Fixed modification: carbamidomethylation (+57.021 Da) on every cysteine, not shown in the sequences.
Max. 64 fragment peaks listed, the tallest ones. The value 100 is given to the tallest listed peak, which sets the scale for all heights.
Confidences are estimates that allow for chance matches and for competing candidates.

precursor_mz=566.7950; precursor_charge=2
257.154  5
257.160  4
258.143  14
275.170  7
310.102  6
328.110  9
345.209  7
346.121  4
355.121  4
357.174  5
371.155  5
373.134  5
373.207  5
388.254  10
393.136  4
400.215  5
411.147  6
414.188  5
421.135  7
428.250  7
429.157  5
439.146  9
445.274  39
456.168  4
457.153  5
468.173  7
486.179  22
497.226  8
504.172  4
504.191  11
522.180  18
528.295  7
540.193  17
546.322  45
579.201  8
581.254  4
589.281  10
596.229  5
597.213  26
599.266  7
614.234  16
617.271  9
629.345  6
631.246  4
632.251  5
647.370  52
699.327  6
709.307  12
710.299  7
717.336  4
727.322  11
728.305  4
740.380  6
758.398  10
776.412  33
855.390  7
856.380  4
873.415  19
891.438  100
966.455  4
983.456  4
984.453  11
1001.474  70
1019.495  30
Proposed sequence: IQDETTGLQK, firm
Calculated mass: 1131.5772 Da | Mass error: -1.5 ppm | Explained intensity: 49% | Cleavages seen: 8 of 9 | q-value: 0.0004 | Order taken from the database: Q9-K10
Fragment ions:
275.170	y2
388.254	y3
445.274	y4
546.322	y5
647.370	y6
776.412	y7
891.438	y8
1019.495	y9
357.174	b3
257.160	y2-H2O
258.143	y2-NH3
428.250	y4-NH3
758.398	y7-H2O
727.322	b7-H2O
728.305	b7-NH3
328.110	internal DET-H2O
346.121	internal DET
355.121	internal QDE-H2O
373.134	internal QDE
373.207	internal TTGL
400.215	internal TGLQ

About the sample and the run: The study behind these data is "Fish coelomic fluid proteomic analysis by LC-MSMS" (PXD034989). The digesting enzyme was trypsin. Spectrometer: timsTOF Pro.